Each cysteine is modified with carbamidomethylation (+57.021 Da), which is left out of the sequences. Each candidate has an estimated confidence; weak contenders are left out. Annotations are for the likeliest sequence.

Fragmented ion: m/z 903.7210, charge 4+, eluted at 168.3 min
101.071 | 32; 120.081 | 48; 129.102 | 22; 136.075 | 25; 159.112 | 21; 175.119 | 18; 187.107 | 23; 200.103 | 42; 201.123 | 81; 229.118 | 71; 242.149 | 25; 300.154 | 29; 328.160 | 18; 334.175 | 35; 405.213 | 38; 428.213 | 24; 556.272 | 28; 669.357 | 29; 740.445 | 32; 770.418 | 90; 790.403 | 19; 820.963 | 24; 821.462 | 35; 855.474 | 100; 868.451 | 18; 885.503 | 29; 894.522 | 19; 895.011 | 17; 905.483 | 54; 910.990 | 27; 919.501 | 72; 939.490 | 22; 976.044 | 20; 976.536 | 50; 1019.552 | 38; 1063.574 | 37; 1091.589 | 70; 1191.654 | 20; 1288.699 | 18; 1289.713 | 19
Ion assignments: imm(Q) at 101.071 | y_1 at 175.119 | int. AQ at 200.103 | a_2 at 201.123 | b_2 at 229.118 | int. QL at 242.149 | b_3 at 300.154 | int. AQQ at 328.160 | b_4 at 428.213 | b_5 at 556.272 | b_6 at 669.357 | y_13++ at 770.418 | y_15++ at 855.474 | b_8 at 868.451 | y_7 at 885.503 | y_16-NH3++ at 910.990 | y_16++ at 919.501 | y_17++ at 976.044 | y_18++ at 1019.552 | y_20++ at 1091.589 | y_22++ at 1191.654
Rank 1: DIAQQLQATCTSLGSSIQGLPTNVKDQVQQARR
Probability correct: 99%
Formula: C149H255N49O53S
Monoisotopic mass: 3610.8486 Da
Matched intensity: 61%
Bond coverage: 15 of 32
Protein match: Perilipin-3 (PLIN3, O60664)
Position in protein: 332-364
Organism: Homo sapiens

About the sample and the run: Sample from Homo sapiens. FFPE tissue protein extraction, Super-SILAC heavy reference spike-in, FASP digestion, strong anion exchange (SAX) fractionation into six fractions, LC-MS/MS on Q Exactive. Conditions of this sample: material: prostate tissue (FFPE radical prostatectomy); extract: whole cell protein extract, SAX fractionated; method: Super-SILAC spike-in reference, Q Exactive. Cleavage enzyme: trypsin. Precursor fragmentation: HCD.